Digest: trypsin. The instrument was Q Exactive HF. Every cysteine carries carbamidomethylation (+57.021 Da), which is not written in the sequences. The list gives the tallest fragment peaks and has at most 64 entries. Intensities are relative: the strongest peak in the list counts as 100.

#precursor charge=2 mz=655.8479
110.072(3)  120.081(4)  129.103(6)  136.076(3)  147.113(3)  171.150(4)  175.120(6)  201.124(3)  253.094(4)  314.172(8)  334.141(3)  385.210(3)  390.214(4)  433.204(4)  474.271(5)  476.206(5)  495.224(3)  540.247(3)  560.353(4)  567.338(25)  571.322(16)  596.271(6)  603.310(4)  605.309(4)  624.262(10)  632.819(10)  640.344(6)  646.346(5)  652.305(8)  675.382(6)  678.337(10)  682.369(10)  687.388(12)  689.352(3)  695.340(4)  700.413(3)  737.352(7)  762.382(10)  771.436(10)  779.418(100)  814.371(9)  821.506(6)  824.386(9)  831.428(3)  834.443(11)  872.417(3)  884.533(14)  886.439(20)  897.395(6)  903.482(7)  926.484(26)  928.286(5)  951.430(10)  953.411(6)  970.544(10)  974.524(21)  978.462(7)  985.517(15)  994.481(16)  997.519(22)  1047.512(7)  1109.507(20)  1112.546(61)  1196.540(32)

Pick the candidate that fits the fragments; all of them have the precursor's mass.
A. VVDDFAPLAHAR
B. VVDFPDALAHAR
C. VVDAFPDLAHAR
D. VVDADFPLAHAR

Answer: C

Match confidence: 99%
Identified fragments: y(1) (175.120), y(5) (567.338), y(6) (682.369), y(7) (779.418), y(7)^2 (390.214), y(8) (926.484), y(9) (997.519), y(10) (1112.546), b(3) (314.172), b(4) (385.210), a(2) (171.150), internal-DAF (334.141), internal-PDLAHA (605.309), Imm-H (110.072), Imm-F (120.081)
Apparently also in the isolation window: ISDCFNVAIDR/2 at m/z 655.32, with b(2) (201.124), y(4) (474.271), y(8) (994.481), y(9) (1109.507), y(10) (1196.540)